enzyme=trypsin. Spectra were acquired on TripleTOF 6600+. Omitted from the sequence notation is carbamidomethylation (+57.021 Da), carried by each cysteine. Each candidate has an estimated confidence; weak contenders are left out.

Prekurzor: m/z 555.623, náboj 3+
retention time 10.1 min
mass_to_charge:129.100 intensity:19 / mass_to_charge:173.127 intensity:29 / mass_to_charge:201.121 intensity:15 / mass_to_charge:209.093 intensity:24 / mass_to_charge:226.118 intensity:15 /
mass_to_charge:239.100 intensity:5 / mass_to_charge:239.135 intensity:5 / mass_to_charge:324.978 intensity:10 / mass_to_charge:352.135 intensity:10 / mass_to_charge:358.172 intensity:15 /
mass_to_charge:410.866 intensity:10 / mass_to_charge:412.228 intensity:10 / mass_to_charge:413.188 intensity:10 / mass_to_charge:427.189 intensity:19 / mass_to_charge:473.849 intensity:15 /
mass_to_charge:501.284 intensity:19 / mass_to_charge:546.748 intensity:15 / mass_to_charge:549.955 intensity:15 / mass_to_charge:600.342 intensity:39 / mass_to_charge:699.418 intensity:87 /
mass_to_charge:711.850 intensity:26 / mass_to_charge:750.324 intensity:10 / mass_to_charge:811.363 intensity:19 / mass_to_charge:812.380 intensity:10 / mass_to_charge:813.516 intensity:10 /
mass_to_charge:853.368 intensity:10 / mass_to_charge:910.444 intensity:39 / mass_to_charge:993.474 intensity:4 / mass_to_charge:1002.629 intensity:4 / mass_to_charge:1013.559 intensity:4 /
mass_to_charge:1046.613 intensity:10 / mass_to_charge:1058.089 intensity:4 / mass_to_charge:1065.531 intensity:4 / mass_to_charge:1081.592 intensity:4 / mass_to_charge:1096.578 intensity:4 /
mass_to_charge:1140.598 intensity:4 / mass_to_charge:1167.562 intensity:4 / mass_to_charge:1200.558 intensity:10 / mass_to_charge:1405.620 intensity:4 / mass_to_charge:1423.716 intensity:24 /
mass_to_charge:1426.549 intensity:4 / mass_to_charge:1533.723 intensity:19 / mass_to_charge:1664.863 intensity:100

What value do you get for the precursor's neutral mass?
1663.847 Da, where the mass equals 3 times (m/z − 1.00728).

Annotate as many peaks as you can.
mz,ion
226.118,b2-NH3+
358.172,b3+
412.228,y4-H2O+
427.189,b7++
501.284,y5+
549.955,parent-NH3+++
600.342,y6+
699.418,y7+
711.850,y13++
853.368,b7+
1046.613,y10+
1065.531,b9+
1664.863,parent+

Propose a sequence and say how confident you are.
NKDTCPHIVVATPGR
Reliability: 0.99